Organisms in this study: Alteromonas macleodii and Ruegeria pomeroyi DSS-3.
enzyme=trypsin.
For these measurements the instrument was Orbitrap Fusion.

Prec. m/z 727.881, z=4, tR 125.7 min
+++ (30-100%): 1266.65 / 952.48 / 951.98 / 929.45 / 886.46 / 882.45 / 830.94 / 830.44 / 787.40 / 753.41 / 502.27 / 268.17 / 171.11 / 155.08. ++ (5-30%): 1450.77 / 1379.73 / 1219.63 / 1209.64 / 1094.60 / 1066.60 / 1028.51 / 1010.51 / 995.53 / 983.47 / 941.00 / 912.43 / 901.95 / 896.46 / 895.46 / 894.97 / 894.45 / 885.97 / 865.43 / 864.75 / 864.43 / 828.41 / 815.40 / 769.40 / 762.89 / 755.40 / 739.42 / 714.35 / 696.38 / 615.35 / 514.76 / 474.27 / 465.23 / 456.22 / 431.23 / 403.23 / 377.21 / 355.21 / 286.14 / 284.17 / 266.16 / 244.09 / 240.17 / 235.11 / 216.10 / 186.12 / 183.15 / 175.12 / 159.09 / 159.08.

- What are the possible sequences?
  VGKDWQTNVPGIYAIGDVIEGPMLAHK
Match probability: 99%

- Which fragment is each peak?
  {"155.08": "internal PG", "159.09": "Imm-W", "171.11": "internal GI", "186.12": "internal GK", "216.10": "internal TN", "235.11": "internal YA", "266.16": "y2-H2O", "268.17": "b3-NH3", "284.17": "y2", "286.14": "internal IGD", "355.21": "y3", "377.21": "y7^2", "431.23": "internal PGIY", "456.22": "b8-H2O^2", "465.23": "b8^2", "502.27": "internal PGIYA", "514.76": "b9^2", "696.38": "y6", "714.35": "b6", "753.41": "y7", "815.40": "b7", "864.43": "y8-H2O", "882.45": "y8", "929.45": "b8", "941.00": "y18^2", "995.53": "y9", "1010.51": "b9-H2O", "1028.51": "b9", "1094.60": "y10", "1209.64": "y11", "1266.65": "y12", "1379.73": "y13", "1450.77": "y14"}

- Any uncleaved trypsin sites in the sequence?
  Yes: after K3 (1 in all).

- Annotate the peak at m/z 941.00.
  m/z 941.00 represents y18^2, namely the last 18 residues (PGIYAIGDVIEGPMLAHK), charge 2+.

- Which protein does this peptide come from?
  Dihydrolipoyl dehydrogenase (lpdA, Q5LXD1, Ruegeria pomeroyi), residues 293 to 319.

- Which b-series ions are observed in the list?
  b6, b7, b8 and b9.